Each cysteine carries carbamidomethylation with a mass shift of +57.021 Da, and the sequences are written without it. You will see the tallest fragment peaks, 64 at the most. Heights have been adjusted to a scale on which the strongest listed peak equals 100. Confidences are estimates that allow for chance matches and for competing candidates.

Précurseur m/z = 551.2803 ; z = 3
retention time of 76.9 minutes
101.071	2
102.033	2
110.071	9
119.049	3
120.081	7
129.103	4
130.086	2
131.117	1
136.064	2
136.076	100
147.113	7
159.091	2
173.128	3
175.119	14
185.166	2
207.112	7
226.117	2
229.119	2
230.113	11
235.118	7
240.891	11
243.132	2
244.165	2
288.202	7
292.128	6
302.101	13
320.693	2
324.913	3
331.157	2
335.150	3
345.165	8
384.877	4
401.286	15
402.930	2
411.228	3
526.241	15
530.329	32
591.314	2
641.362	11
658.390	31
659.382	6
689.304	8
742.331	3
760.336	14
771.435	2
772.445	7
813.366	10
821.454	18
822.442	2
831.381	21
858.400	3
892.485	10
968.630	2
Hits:
* HPQYYAAYQELLR (99%)
PTMs: none; Elemental formula: C77H110N20O21; Precursor mass error: +2.2 ppm; Share of listed intensity explained: 75%; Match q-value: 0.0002; Observed mass: 1650.819 Da
Assignments: 101.071 (imm Q) | 110.071 (imm H) | 136.076 (imm Y) | 175.119 (y1) | 226.117 (internal PQ) | 235.118 (b2) | 243.132 (internal EL) | 288.202 (y2) | 292.128 (internal QY) | 320.693 (y5-H2O^2) | 345.165 (b3-H2O) | 401.286 (y3) | 411.228 (y6^2) | 526.241 (b4) | 530.329 (y4) | 641.362 (y5-NH3) | 658.390 (y5) | 689.304 (b5) | 742.331 (b6-H2O) | 760.336 (b6) | 813.366 (b7-H2O) | 821.454 (y6) | 831.381 (b7) | 892.485 (y7)

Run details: Taxonomy: Arabidopsis thaliana. The sample: strain: Columbia-0; genotype: wild type. The enzyme used for digestion was trypsin. Acquisition: HCD on Q Exactive HF.